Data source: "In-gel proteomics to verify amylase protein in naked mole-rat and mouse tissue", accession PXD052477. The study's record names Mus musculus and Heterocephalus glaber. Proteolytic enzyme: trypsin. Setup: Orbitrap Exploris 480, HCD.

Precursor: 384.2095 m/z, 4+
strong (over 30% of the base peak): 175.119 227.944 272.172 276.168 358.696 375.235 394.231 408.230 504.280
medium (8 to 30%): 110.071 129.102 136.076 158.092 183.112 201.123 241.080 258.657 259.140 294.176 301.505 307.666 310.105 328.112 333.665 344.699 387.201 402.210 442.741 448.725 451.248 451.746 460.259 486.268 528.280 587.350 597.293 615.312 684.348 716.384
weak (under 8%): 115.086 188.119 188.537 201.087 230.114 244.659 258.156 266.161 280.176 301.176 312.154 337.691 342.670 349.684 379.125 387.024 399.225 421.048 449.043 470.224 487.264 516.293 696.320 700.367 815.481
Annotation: 175.119 y1 +R | 276.168 y2 +T | 375.235 y3 +V | 188.119 y3^2 | 504.280 y4 +E | 266.161 b2 +HK | 258.657 b4^2 +HI | 294.176 b5^2 +A | 716.384 b6 +E | 358.696 b6^2 | 408.230 b7^2 +V | 451.746 b8^2 +S | 387.201 b10^3 +QE | 158.092 y1-17 | 258.156 y2-18 | 259.140 y2-17 | 486.268 y4-18 | 615.312 y5-17 | 307.666 y5-18^2 | 399.225 b7-18^2 | 442.741 b8-18^2 | 183.112 internal VT-18 | 201.087 internal AE | 201.123 internal VT | 110.071 imm. H
Proposed sequence: HKHIAEVSQEVTR
ID confidence: near certain
Modifications: none; Theoretical neutral mass: 1532.8059 Da; Error: +1.9 ppm; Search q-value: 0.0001; Residues the ladder does not order: H1-K2, H3-I4